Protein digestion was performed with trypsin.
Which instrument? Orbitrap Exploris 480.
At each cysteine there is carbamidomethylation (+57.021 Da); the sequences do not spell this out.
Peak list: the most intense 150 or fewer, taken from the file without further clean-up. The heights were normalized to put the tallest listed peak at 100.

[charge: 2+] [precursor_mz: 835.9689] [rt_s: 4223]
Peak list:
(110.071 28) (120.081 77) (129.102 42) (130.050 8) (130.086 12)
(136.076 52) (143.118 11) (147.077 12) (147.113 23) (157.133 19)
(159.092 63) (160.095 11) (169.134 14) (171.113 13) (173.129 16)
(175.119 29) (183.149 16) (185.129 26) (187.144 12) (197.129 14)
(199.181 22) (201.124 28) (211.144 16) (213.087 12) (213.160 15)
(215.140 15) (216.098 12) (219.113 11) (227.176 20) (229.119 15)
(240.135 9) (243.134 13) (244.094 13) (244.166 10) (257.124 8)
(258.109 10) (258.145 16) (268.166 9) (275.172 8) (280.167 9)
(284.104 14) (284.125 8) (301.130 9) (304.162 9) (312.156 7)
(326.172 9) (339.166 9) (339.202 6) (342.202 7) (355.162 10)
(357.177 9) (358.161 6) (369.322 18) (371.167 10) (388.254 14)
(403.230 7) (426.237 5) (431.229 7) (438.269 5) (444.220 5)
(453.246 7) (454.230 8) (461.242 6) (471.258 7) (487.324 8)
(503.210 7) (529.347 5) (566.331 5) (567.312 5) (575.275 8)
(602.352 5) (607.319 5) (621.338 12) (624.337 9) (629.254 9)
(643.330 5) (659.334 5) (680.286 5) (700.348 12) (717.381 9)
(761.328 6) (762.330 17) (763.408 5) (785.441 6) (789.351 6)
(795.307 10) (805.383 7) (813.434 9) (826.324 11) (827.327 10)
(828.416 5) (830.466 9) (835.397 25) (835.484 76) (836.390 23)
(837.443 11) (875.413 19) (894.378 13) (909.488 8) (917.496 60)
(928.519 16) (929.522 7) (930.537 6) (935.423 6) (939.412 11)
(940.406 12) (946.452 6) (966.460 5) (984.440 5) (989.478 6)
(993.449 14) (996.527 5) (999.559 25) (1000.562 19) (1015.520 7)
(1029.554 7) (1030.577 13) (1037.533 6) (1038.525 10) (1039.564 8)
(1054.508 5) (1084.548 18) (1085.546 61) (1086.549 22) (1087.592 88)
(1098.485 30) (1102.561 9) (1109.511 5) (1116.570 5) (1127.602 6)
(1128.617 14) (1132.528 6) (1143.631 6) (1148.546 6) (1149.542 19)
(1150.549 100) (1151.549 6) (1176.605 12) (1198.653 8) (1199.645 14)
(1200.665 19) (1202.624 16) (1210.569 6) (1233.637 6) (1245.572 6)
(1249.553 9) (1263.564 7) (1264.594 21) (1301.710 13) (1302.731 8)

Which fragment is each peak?
y1 +K (147.11); y2 +Q (275.17); y3 +I (388.25); y4 +V (487.32); y5 +D (602.35); y6 +D (717.38); y7 +L (830.47); y8 +S (917.50); y9 +I (1030.58); y10 +G (1087.59); y11 +L (1200.67); y12 +T (1301.71); b2 +AL (185.13); b5 +ANT (471.26); y1-H2O (129.10); y1-NH3 (130.09); y2-NH3 (258.15); y6-NH3 (700.35); y7-NH3 (813.43); b5-H2O (453.25); b5-NH3 (454.23); b6-H2O (566.33); b6-NH3 (567.31); b7-NH3 (624.34); a2 (157.13)

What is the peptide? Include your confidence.
ALANTLGISLDDVIQK
Est. probability: 0.99

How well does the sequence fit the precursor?
Error -1.1 ppm vs. calculated m/z 835.9698.

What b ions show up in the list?
b2 and b5.